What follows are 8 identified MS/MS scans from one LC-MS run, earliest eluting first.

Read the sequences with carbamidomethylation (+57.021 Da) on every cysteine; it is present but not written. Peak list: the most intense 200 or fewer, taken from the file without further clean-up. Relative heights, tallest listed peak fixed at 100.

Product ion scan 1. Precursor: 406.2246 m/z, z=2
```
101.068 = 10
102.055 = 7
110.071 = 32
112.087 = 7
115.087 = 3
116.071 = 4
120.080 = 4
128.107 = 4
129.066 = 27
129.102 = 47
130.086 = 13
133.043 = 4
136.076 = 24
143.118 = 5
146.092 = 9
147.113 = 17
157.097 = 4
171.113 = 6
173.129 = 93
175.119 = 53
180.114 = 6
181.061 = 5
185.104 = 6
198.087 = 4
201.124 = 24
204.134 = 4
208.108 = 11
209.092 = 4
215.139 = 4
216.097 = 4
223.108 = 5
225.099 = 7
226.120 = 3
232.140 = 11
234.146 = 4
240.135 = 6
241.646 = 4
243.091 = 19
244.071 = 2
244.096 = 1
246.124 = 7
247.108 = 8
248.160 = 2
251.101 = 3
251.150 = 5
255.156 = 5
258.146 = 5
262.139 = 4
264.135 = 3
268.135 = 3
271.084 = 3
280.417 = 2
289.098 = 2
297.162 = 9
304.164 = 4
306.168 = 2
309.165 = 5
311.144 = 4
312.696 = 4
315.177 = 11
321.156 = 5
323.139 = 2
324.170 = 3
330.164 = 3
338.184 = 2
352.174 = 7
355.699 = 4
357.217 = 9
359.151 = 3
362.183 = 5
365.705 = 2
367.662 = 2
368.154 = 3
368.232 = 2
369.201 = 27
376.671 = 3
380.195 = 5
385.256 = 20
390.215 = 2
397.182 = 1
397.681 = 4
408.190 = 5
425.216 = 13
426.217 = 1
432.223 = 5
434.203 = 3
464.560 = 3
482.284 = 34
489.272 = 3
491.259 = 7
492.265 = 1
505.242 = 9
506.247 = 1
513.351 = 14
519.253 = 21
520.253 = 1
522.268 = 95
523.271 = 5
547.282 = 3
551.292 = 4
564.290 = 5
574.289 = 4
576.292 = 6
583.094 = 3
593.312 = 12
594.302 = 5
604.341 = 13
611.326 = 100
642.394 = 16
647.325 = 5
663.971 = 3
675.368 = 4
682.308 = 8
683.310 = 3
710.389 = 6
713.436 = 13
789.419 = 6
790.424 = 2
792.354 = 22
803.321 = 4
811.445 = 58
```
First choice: TVELHGR, 0.99
Matched intensity: 41%; Bonds covered: 6 of 6; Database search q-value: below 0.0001
Ion assignments: 175.119 is y1, 232.140 is y2, 369.201 is y3, 482.284 is y4, 241.646 is y4 2+, 611.326 is y5, 306.168 is y5 2+, 710.389 is y6, 355.699 is y6 2+, 201.124 is b2, 330.164 is b3, 352.174 is y3-NH3, 593.312 is y5-H2O, 594.302 is y5-NH3, 297.162 is y5-H2O 2+, 173.129 is a2, 811.445 is prec, 362.183 is internal ELH-H2O, 380.195 is internal ELH, 102.055 is imm. E, 110.071 is imm. H, 112.087 is imm. R-NH3
Probably co-isolated: VAEKPLR/2 at m/z 406.75, with 171.113 is b2, 385.256 is y3, 513.351 is y4, 642.394 is y5, 713.436 is y6

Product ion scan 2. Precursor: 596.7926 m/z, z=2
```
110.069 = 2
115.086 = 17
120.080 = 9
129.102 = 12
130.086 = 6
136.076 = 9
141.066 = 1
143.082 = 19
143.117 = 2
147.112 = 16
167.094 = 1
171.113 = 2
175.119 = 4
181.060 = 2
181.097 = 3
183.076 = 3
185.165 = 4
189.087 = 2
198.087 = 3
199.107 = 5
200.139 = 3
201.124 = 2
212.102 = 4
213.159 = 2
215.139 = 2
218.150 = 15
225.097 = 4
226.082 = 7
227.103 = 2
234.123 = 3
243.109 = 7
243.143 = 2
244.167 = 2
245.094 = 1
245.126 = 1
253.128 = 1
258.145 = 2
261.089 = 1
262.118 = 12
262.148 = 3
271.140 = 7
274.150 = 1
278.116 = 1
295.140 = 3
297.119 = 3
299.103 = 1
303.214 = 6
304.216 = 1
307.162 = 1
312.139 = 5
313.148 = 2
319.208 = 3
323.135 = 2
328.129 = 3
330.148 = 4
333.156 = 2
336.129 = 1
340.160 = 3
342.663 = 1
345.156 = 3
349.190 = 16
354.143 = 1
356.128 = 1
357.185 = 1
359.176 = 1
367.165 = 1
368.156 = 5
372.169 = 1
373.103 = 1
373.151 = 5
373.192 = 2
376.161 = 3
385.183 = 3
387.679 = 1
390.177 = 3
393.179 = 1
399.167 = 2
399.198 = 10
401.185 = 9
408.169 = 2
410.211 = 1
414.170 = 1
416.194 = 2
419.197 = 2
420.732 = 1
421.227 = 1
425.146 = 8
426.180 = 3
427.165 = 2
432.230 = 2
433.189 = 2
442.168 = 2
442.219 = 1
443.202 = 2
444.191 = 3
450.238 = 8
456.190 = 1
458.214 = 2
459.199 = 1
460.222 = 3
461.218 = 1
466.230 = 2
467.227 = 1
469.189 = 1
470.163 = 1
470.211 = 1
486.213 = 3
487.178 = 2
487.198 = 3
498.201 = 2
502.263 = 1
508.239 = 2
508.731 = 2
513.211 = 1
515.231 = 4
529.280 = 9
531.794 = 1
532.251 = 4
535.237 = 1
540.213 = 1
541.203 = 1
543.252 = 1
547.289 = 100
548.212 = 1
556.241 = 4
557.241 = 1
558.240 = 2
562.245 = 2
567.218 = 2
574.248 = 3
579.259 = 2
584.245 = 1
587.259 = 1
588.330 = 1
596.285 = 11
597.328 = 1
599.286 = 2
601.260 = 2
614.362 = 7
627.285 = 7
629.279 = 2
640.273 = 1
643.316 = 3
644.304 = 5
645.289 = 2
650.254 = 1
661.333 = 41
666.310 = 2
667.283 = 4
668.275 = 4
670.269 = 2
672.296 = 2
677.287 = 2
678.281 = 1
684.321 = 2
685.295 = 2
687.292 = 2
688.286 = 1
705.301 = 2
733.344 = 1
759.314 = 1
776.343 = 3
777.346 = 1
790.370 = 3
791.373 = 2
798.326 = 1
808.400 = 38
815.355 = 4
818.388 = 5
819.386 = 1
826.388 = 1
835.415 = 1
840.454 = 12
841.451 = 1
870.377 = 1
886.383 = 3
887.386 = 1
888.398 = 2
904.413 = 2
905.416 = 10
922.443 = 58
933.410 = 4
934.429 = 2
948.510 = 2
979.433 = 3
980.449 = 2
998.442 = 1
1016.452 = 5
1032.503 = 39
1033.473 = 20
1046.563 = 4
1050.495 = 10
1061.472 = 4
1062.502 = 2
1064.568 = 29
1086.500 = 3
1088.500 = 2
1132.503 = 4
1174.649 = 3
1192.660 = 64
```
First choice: AAQNFNPTMAK, 0.99
Matched intensity: 52%; Bonds covered: 9 of 10; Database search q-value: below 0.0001
Ion assignments: 147.112 is y1, 218.150 is y2, 349.190 is y3, 450.238 is y4, 547.289 is y5, 274.150 is y5 2+, 661.333 is y6, 808.400 is y7, 922.443 is y8, 1050.495 is y9, 143.082 is b2, 271.140 is b3, 385.183 is b4, 532.251 is b5, 129.102 is y1-H2O, 130.086 is y1-NH3, 200.139 is y2-H2O, 201.124 is y2-NH3, 432.230 is y4-H2O, 529.280 is y5-H2O, 644.304 is y6-NH3, 905.416 is y8-NH3, 1033.473 is y9-NH3, 253.128 is b3-H2O, 368.156 is b4-NH3, 826.388 is b8-H2O, 115.086 is a2, 243.143 is a3, 357.185 is a4, 171.113 is internal PT-CO, 181.097 is internal PT-H2O, 199.107 is internal PT, 212.102 is internal NP, 234.123 is internal NF-CO, 243.109 is internal QN, 262.118 is internal NF, 295.140 is internal NPT-H2O, 312.139 is internal PTM-H2O, 313.148 is internal NPT, 330.148 is internal PTM, 376.161 is internal NFN, 390.177 is internal QNF, 401.185 is internal PTMA, 444.191 is internal NPTM, 460.222 is internal FNPT, 120.080 is imm. F

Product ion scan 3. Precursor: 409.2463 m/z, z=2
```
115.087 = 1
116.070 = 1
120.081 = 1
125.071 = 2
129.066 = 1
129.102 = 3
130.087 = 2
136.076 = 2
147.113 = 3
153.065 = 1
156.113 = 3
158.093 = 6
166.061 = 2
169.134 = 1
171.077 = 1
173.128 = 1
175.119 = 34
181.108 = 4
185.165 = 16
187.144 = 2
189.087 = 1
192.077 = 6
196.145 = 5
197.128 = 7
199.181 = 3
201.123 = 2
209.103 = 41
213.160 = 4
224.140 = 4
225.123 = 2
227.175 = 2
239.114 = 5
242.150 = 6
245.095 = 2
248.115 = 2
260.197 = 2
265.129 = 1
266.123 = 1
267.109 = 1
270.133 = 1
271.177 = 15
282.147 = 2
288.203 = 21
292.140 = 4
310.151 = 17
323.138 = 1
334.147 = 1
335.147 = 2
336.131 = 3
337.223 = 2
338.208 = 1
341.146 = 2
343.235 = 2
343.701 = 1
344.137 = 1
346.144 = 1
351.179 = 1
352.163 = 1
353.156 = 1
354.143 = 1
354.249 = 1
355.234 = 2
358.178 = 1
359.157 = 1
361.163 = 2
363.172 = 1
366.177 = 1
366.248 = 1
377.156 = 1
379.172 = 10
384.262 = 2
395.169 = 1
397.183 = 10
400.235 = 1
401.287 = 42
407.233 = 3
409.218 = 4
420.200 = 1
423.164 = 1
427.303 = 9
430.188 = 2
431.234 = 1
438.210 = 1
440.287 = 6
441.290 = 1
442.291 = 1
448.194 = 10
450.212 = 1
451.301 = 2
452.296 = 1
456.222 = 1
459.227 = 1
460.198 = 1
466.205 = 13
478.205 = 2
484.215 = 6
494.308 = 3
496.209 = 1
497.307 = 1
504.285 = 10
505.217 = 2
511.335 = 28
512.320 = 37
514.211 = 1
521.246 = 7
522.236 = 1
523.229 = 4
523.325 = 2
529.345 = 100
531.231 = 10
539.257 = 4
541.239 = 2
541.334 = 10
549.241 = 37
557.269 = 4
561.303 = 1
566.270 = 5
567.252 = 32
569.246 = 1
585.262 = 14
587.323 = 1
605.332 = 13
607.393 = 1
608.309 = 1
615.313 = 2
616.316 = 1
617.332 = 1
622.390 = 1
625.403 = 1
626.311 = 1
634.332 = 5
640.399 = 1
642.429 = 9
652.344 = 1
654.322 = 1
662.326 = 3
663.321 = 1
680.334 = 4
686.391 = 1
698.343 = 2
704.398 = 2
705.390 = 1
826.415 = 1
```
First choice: LVTPM[+15.9949]LK, 0.90
Matched intensity: 10%; Bonds covered: 6 of 6; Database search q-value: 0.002
Ion assignments: 147.113 is y1, 260.197 is y2, 407.233 is y3, 504.285 is y4, 605.332 is y5, 704.398 is y6, 213.160 is b2, 129.102 is y1-H2O, 130.087 is y1-NH3, 343.235 is y3-CH4SO, 440.287 is y4-CH4SO, 541.334 is y5-CH4SO, 587.323 is y5-H2O, 640.399 is y6-CH4SO, 686.391 is y6-H2O, 343.701 is y6-H2O 2+, 185.165 is a2, 400.235 is prec-H2O 2+, 441.290 is y4-CH4SO 13C
Probably co-isolated: AHTSSTIQILR/3 at m/z 409.57, with 175.119 is y1, 209.103 is b2, 288.203 is y2, 310.151 is b3, 397.183 is b4, 401.287 is y3, 484.215 is b5, 529.345 is y4, 585.262 is b6, 642.429 is y5, 698.343 is b7

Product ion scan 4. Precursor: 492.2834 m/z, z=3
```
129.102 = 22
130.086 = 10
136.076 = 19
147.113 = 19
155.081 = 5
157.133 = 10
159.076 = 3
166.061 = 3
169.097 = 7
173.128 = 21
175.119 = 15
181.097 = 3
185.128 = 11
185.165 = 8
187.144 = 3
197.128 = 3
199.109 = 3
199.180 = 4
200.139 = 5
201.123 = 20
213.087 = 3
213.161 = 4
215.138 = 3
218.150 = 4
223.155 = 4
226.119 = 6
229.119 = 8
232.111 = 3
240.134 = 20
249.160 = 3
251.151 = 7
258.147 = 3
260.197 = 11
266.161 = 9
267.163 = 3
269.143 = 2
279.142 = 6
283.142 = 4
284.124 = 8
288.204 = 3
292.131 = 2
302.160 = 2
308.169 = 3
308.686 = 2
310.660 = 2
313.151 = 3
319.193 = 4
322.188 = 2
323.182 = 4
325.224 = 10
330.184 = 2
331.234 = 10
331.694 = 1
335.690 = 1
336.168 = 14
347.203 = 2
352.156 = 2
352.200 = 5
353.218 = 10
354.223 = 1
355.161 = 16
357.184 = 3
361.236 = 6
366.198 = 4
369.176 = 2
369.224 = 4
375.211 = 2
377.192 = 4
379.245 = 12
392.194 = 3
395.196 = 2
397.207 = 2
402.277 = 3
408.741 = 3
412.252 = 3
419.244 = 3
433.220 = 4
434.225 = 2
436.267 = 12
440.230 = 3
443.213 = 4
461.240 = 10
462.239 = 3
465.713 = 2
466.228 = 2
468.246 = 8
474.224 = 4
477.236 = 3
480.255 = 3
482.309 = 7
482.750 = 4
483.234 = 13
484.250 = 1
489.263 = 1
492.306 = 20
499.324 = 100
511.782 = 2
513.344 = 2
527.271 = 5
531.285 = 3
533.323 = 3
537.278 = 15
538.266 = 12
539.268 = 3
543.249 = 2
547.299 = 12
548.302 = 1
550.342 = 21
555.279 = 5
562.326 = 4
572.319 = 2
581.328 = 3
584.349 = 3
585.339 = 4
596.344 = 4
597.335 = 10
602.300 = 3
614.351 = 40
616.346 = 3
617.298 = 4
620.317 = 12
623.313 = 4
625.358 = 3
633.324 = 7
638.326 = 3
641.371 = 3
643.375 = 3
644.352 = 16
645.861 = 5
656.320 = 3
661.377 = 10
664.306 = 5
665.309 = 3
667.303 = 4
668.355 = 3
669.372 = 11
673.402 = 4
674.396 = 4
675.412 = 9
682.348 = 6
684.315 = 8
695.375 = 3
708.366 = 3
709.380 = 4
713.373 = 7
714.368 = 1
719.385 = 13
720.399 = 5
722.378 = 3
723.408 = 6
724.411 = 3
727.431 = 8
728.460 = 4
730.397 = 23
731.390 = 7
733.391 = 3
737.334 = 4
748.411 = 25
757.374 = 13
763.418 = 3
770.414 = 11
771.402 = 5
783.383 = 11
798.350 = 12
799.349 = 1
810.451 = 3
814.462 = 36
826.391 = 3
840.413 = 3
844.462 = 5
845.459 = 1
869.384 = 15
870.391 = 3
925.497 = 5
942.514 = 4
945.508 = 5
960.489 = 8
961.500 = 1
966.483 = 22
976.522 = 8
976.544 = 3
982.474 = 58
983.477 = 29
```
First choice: KHLGPQSIDPAAIK, 0.99
Matched intensity: 36%; Bonds covered: 11 of 13; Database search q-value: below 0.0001
Ion assignments: 147.113 is y1, 260.197 is y2, 331.234 is y3, 499.324 is y5, 614.351 is y6, 727.431 is y7, 814.462 is y8, 266.161 is b2, 379.245 is b3, 436.267 is b4, 533.323 is b5, 661.377 is b6, 748.411 is b7, 976.522 is b9, 129.102 is y1-H2O, 130.086 is y1-NH3, 596.344 is y6-H2O, 925.497 is y9-NH3, 511.782 is y10-NH3 2+, 361.236 is b3-H2O, 419.244 is b4-NH3, 644.352 is b6-NH3, 322.188 is b6-H2O 2+, 730.397 is b7-H2O, 731.390 is b7-NH3, 366.198 is b7-NH3 2+, 844.462 is b8-NH3, 480.255 is b9-NH3 2+, 240.134 is internal PAA, 283.142 is internal GPQ, 284.124 is internal DPA, 308.169 is internal HLG, 313.151 is internal PQS, 353.218 is internal PAAI, 355.161 is internal DPAA, 397.207 is internal IDPA, 267.163 is b2 13C, 354.223 is internal PAAI 13C, 845.459 is b8-NH3 13C

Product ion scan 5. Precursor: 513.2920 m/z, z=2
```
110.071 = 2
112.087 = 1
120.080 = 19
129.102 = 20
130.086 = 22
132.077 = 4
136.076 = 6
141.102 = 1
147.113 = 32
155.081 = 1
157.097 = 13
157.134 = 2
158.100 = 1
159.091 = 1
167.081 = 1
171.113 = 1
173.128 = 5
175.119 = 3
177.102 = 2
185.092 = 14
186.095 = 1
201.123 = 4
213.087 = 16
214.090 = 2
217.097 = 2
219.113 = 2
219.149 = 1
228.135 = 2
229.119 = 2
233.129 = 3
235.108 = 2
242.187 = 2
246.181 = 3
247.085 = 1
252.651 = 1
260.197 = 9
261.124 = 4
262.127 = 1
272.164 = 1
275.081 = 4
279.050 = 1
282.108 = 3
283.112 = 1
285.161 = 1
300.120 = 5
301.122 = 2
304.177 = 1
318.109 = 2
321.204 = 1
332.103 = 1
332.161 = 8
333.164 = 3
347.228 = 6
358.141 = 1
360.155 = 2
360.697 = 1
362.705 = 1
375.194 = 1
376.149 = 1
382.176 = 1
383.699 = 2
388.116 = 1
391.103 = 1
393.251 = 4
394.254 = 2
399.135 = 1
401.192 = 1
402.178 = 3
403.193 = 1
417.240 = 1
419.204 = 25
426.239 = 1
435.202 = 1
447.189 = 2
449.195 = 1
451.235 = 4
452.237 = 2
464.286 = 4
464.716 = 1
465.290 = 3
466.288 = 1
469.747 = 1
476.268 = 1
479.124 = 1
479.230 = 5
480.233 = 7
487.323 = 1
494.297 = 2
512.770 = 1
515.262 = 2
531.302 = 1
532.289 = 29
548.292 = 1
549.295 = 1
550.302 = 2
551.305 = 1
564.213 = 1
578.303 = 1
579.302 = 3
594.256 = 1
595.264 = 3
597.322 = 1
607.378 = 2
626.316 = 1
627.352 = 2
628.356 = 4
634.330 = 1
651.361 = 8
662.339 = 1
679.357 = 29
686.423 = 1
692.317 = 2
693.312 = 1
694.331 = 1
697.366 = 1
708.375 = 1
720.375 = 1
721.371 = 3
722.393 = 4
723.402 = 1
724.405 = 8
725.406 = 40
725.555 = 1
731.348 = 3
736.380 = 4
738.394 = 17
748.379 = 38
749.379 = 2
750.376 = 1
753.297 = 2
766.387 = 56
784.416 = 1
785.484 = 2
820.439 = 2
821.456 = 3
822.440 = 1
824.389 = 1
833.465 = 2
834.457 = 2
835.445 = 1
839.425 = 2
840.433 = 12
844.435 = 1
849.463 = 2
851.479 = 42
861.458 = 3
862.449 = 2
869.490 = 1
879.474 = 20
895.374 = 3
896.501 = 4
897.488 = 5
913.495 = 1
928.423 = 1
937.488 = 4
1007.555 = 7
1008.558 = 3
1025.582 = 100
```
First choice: RFDIFSLK, 0.99
Matched intensity: 61%; Bonds covered: 6 of 7; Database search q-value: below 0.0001
Ion assignments: 147.113 is y1, 260.197 is y2, 347.228 is y3, 494.297 is y4, 607.378 is y5, 304.177 is b2, 419.204 is b3, 532.289 is b4, 679.357 is b5, 766.387 is b6, 383.699 is b6 2+, 879.474 is b7, 129.102 is y1-H2O, 130.086 is y1-NH3, 242.187 is y2-H2O, 426.239 is y7-H2O 2+, 401.192 is b3-H2O, 402.178 is b3-NH3, 515.262 is b4-NH3, 748.379 is b6-H2O, 861.458 is b7-H2O, 862.449 is b7-NH3, 651.361 is a5, 738.394 is a6, 851.479 is a7, 1025.582 is prec, 173.128 is internal SL-CO, 201.123 is internal SL, 217.097 is internal FS-H2O, 229.119 is internal DI, 235.108 is internal FS, 112.087 is imm. R-NH3, 120.080 is imm. F, 749.379 is b6-H2O 13C, 750.376 is b6-H2O 13C2

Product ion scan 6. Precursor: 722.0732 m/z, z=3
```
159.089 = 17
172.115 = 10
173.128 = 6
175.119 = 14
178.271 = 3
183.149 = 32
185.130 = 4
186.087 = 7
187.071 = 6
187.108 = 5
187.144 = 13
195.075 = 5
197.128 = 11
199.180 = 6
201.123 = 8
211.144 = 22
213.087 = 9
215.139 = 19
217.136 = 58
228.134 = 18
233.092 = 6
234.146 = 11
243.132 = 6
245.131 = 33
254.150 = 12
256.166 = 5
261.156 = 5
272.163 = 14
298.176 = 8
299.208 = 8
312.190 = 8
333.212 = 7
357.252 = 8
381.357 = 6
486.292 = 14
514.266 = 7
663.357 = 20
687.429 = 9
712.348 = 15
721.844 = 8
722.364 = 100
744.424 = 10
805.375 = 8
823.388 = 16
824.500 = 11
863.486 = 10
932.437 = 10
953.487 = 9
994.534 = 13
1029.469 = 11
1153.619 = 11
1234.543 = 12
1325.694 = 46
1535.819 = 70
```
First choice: MLLTGLPITAEEAHLAGLVSK, 0.90
Matched intensity: 46%; Bonds covered: 8 of 20; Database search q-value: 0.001
Ion assignments: 234.146 is y2, 333.212 is y3, 687.429 is y7, 824.500 is y8, 1153.619 is y11, 1325.694 is y13, 663.357 is y13 2+, 1535.819 is y15, 245.131 is b2, 215.139 is y4-NH3 2+, 486.292 is y5-NH3, 217.136 is a2, 183.149 is internal LP-CO, 187.108 is internal VS, 211.144 is internal LP, 312.190 is internal PIT

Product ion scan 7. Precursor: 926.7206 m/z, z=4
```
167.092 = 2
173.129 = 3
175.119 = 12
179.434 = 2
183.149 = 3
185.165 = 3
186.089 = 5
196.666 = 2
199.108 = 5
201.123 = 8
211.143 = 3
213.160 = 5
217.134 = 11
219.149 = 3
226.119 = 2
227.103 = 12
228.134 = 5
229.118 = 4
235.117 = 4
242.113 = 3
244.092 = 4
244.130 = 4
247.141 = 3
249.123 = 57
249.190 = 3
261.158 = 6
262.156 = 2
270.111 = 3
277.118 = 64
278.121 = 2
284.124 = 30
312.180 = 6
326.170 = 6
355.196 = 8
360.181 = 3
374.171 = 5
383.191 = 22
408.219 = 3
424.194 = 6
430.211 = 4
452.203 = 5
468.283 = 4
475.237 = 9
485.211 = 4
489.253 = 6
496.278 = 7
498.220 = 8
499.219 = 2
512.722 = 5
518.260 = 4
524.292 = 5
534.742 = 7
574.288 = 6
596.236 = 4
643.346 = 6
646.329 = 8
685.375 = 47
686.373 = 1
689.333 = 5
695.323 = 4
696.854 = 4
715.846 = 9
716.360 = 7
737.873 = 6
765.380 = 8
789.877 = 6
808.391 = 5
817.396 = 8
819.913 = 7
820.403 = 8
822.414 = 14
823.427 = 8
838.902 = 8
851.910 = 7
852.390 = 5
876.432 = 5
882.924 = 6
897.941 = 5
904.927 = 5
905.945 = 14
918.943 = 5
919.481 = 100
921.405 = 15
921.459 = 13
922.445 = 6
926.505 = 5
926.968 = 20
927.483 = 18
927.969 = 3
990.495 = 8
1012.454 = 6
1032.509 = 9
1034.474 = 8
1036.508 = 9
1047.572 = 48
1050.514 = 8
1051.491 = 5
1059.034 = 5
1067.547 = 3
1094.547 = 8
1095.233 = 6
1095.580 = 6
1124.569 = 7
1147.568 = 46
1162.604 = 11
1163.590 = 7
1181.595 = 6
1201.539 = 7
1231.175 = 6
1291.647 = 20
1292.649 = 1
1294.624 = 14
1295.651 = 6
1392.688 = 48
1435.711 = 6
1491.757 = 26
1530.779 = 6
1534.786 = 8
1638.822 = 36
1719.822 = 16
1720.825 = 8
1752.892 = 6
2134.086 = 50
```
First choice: FEFPEVGDQGHTIIPADVIFVTEDKPHPIYHR, 0.99
Matched intensity: 61%; Bonds covered: 16 of 31; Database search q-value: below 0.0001
Ion assignments: 175.119 is y1, 312.180 is y2, 475.237 is y3, 685.375 is y5, 919.481 is y7, 1047.572 is y8, 524.292 is y8 2+, 1162.604 is y9, 1291.647 is y10, 646.329 is y10 2+, 1392.688 is y11, 696.854 is y11 2+, 1491.757 is y12, 1638.822 is y13, 819.913 is y13 2+, 2134.086 is y18, 1067.547 is y18 2+, 1231.175 is y21 2+, 277.118 is b2, 424.194 is b3, 921.405 is b8, 737.873 is y12-NH3 2+, 1059.034 is y18-NH3 2+, 1147.568 is b21-H2O 2+, 249.123 is a2, 922.445 is prec-NH3 4+, 173.129 is internal VT-CO, 183.149 is internal IP-CO, 185.165 is internal VI-CO, 199.108 is internal PE-CO, 201.123 is internal VT, 211.143 is internal IP, 213.160 is internal VI, 219.149 is internal FV-CO, 227.103 is internal PE, 229.118 is internal EV, 235.117 is internal PH, 244.092 is internal DQ, 244.130 is internal DK, 247.141 is internal FV, 261.158 is internal IF, 284.124 is internal PAD, 326.170 is internal PEV, 374.171 is internal EFP, 383.191 is internal PEVG, 278.121 is b2 13C, 686.373 is y5 13C, 1292.649 is y10 13C

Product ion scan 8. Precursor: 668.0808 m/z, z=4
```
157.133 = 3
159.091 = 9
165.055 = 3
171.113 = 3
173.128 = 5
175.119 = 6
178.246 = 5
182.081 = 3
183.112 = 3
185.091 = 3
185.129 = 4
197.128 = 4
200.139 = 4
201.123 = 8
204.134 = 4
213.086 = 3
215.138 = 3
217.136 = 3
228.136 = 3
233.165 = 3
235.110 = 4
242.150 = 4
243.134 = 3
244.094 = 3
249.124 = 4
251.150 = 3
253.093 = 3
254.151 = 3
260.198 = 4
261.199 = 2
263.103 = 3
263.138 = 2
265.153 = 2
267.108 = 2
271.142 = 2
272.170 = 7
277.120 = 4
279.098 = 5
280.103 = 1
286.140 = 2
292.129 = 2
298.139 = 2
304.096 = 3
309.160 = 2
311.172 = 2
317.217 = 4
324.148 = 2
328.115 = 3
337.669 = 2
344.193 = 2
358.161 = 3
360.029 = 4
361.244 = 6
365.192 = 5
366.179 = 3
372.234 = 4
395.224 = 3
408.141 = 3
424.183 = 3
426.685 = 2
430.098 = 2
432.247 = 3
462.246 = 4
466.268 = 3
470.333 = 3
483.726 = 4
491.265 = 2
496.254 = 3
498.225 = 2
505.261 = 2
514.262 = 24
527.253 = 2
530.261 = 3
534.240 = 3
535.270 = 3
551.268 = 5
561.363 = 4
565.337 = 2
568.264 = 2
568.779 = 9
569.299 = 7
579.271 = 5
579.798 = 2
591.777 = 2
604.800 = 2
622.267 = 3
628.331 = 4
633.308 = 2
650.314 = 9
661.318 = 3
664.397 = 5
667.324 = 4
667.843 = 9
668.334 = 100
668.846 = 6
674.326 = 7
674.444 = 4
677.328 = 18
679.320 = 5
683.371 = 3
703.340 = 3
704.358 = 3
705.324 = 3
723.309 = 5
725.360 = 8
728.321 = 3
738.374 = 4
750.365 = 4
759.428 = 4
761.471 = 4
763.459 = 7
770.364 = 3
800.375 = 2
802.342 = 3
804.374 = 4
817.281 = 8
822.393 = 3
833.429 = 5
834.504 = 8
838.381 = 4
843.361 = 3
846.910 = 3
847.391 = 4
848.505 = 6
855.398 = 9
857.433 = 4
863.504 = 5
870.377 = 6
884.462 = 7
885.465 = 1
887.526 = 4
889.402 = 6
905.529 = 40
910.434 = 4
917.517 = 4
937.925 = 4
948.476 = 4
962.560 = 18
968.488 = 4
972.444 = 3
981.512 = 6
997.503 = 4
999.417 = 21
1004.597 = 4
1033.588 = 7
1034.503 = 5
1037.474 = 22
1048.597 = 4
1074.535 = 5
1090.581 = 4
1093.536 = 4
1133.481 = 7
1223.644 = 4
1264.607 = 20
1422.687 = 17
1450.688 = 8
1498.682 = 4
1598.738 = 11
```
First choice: IREDYPDEDWFHLTGLIHDLGK, 0.90
Matched intensity: 12%; Bonds covered: 12 of 21; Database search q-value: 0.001
Ion assignments: 204.134 is y2, 317.217 is y3, 432.247 is y4, 569.299 is y5, 228.136 is y6 3+, 948.476 is y16 2+, 514.262 is b4, 677.328 is b5, 889.402 is b7, 1133.481 is b9, 802.342 is b12 2+, 937.925 is b15 2+, 1048.597 is y10-H2O, 496.254 is b4-H2O, 249.124 is b4-NH3 2+, 159.091 is imm. W

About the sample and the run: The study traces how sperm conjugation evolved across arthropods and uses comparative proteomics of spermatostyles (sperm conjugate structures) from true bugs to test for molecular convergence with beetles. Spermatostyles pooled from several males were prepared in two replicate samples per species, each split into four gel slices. Sample details: organism: Cuerna striata; material: spermatostyles (pooled from several males); extract: SDS-PAGE gel slice, in-gel tryptic digest; fraction: gel slice 2. Cleavage enzyme: trypsin. Acquired on Orbitrap Fusion Lumos.